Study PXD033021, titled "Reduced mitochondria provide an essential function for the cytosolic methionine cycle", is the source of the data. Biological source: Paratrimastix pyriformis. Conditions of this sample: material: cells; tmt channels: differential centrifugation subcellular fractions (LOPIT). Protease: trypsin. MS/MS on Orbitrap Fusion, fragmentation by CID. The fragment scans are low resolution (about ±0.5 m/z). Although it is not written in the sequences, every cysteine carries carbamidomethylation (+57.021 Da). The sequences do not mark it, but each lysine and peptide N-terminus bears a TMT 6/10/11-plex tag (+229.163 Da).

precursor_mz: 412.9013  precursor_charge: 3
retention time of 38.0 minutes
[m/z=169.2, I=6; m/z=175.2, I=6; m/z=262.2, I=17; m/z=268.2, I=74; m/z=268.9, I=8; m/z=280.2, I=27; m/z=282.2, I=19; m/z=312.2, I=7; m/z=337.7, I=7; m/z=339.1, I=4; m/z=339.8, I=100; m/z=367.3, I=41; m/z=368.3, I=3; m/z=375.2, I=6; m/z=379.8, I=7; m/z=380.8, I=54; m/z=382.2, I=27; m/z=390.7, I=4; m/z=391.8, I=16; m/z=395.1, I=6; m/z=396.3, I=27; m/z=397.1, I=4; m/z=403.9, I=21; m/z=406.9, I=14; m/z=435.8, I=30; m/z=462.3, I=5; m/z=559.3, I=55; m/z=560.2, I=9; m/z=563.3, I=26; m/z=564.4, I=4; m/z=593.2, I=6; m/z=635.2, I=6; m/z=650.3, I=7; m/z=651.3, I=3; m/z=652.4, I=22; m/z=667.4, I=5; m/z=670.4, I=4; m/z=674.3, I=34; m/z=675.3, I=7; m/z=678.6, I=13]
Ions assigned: y1 175.2; y5++ 280.2; b3++ 282.2; y6++ 337.7; b4++ 339.8; b1 367.3; b1 isotope 368.3; y3 375.2; precursor-H2O+++ 406.9; y8++ 435.8; y4 462.3; y5 559.3; y5 isotope 560.2; b3 563.3; b3 isotope 564.4; y6 674.3; y6 isotope 675.3
Likeliest peptide: HPVDPSVTR
Certainty: 99%
Competing matches: none
Mods: only the fixed ones
Chemical formula: C51[13C]4H90N15[15N]O16
Theoretical neutral mass: 1235.6825 Da
Mass error: -0.4 ppm
Protein match: CCDC77 protein (PAPYR_1818, A0ABQ8UTF5)
Protein's organism: Paratrimastix pyriformis